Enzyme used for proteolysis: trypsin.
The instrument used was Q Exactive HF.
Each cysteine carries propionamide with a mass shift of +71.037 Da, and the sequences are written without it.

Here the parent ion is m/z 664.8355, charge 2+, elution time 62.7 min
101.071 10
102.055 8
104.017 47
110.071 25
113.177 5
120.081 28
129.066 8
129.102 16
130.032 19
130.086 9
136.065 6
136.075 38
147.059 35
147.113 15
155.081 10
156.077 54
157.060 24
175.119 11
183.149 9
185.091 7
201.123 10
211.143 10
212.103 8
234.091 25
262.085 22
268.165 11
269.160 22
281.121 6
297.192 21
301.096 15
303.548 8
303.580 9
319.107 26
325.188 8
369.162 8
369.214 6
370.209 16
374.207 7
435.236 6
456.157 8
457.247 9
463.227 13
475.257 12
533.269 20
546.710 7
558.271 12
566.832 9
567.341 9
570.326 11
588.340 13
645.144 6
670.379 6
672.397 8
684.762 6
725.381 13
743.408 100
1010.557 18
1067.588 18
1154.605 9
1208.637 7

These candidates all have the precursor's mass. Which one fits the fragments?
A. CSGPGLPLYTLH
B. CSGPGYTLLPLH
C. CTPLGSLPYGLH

A fits best.

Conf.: 99%
Assignments: 743.408: y6, 156.077: y1, 136.075: Imm-Y, 147.059: a1, 319.107: b3, 110.071: Imm-H, 234.091: a2, 262.085: b2, 269.160: y2, 533.269: y4, 1067.588: y10, 1010.557: y9, 370.209: y3, 301.096: b3-H2O, 588.340: PLYTL internal, 475.257: PLYT internal, 268.165: PGL internal, 211.143: LP internal, 155.081: GP internal, 183.149: LP-CO internal, 325.188: GPGL internal, 212.103: GPG internal, 374.207: PLY internal